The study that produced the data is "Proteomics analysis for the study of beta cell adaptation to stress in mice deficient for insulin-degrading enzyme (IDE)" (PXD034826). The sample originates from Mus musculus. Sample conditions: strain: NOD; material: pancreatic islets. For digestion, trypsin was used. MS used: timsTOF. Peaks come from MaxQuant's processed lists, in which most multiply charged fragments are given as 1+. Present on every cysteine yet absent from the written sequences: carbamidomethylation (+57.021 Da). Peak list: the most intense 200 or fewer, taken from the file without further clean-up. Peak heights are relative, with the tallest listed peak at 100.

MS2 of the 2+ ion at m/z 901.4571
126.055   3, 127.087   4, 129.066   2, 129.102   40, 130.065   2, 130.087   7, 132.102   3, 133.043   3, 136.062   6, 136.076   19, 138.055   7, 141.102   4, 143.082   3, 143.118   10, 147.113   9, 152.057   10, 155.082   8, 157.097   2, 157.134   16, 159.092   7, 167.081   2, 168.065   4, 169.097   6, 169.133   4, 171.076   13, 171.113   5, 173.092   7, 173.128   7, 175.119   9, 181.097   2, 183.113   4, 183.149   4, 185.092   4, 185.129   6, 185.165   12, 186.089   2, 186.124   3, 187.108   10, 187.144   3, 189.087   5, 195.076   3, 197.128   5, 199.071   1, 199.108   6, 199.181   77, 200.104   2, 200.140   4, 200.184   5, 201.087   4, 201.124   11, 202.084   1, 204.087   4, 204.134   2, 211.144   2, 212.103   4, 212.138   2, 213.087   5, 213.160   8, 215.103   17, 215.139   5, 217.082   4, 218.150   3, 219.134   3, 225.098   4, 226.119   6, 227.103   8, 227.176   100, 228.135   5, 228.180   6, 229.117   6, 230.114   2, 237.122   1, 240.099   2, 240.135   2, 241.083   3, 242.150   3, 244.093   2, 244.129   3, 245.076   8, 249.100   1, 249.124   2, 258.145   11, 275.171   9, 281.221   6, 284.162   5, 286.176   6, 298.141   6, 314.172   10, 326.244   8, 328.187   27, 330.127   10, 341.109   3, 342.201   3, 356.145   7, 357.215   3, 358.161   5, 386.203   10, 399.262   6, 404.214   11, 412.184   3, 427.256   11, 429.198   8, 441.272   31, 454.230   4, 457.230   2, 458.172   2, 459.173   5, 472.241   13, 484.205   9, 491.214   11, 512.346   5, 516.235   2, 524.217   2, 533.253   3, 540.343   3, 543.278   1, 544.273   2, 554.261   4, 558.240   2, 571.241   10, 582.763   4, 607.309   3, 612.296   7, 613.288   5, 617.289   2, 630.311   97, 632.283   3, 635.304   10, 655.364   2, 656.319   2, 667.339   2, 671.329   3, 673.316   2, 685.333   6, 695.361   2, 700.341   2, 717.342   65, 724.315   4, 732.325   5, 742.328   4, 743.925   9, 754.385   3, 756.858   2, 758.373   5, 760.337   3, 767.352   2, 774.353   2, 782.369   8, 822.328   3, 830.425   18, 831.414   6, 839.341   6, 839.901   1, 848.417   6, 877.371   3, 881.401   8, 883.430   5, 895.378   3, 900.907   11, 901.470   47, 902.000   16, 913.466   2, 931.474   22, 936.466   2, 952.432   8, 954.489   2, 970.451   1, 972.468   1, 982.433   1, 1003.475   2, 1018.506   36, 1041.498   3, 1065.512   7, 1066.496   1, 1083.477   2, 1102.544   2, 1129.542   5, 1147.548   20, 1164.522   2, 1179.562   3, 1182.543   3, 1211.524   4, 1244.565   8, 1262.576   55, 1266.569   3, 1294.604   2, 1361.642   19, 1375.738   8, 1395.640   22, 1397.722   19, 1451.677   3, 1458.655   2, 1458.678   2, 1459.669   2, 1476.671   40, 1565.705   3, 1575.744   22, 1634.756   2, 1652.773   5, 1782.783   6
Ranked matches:
1. LLVDVDESTLSPEEQK | 0.99
Chemical formula: C77H128N18O31
Cleavages seen: 14 of 15
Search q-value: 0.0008
Taxon: Mus musculus
Precursor neutral mass: 1800.900 Da
Order not shown by the fragments: none
Peak annotations: 129.102: y1-H2O, 130.087: y1-NH3, 147.113: y1, 157.097: internal SP-CO, 167.081: internal SP-H2O, 171.076: internal ST-H2O, 173.128: internal LS-CO, 183.113: internal LS-H2O, 185.092: internal SP, 185.165: internal LV-CO, 187.108: internal VD-CO, 187.144: internal TL-CO, 189.087: internal ST, 197.128: internal TL-H2O, 199.071: internal ES-H2O, 199.108: internal PE-CO, 199.181: a2, 200.184: a2 M+1, 201.124: internal LS, 213.160: internal LV, 215.103: internal VD, 215.139: internal TL, 217.082: internal ES, 227.103: internal PE, 227.176: b2, 228.180: b2 M+1, 245.076: internal DE, 258.145: y2-NH3, 275.171: y2, 314.172: internal VDV, 326.244: b3, 328.187: internal LVD, 330.127: internal DVD, 356.145: internal PEE, 386.203: y3-H2O, 404.214: y3, 427.256: internal LVDV, 429.198: internal VDVD, 441.272: b4, 459.173: internal DVDE, 484.205: internal PEEQ, 512.346: a5, 516.235: y4-NH3, 533.253: y4, 540.343: b5, 612.296: y5-H2O, 613.288: y5-NH3, 630.311: y5, 655.364: b6, 717.342: y6, 830.425: y7, 913.466: y8-H2O, 931.474: y8, 1018.506: y9, 1129.542: y10-H2O, 1147.548: y10, 1244.565: y11-H2O, 1262.576: y11, 1361.642: y12, 1458.655: y13-H2O, 1459.669: y13-H2O M+1, 1476.671: y13, 1575.744: y14